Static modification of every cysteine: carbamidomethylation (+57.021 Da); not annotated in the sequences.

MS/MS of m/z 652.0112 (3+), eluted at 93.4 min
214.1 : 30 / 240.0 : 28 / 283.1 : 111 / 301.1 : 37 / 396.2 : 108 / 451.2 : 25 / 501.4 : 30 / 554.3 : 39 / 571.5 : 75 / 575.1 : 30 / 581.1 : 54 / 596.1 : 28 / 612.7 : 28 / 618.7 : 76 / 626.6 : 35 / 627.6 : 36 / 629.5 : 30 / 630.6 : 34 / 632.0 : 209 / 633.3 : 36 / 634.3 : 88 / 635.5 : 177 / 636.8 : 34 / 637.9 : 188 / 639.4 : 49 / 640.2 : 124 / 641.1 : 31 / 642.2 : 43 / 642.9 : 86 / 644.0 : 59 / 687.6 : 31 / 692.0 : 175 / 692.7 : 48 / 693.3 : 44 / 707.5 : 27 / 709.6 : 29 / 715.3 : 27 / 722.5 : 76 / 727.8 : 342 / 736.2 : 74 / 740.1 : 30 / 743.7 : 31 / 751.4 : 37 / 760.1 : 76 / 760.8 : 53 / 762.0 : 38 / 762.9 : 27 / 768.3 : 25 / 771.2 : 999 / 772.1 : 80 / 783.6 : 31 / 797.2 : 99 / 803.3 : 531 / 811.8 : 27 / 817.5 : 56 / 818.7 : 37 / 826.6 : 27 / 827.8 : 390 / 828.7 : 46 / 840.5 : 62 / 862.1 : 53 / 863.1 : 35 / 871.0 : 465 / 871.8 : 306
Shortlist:
  [+43.0058]-GLSLSALQDLCRELHAK (prob. 75%)
  something unlisted (prob. 25%)
Peak assignments: y(10)++ (635.5), y(11)++ +L (692.0), y(12)++ +A (727.8), y(13)++ +S (771.2), y(14)++ +L (827.8), y(15)++ +S (871.0), b(2) +[+43.0058]-GL (214.1), b(3) +S (301.1), b(5) +LS (501.4), b(3)-H2O (283.1), b(4)-H2O (396.2)

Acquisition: Sample species: Mus musculus. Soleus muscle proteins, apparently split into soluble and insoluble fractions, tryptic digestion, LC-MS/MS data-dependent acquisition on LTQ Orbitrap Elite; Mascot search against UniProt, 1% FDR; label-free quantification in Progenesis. Recorded for this sample: strain: C57BL/6J; material: soleus muscle; treatment: hindlimb unloading. Digest: trypsin. Instrument used: LTQ Orbitrap Elite. Fragment tolerance: 0.5 m/z.